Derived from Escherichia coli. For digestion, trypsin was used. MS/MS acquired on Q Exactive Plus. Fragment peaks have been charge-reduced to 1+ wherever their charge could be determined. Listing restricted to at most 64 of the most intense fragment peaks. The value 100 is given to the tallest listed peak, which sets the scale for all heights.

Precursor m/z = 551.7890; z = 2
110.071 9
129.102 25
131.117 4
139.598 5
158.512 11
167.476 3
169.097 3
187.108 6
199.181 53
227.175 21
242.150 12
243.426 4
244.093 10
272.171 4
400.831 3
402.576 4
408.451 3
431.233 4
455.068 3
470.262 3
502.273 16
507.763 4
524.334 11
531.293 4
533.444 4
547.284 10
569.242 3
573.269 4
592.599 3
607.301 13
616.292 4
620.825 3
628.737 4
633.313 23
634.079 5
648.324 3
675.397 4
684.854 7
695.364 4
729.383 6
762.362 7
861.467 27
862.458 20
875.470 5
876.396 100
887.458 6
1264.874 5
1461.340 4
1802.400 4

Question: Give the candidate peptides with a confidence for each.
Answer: LLNEMAQQR (0.99)

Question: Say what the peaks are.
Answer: y3 431.233; y4 502.273; y5 633.313; y6 762.362; y7 876.396; b2 227.175; b4 470.262; y5-17 616.292; a2 199.181; internal-NE 244.093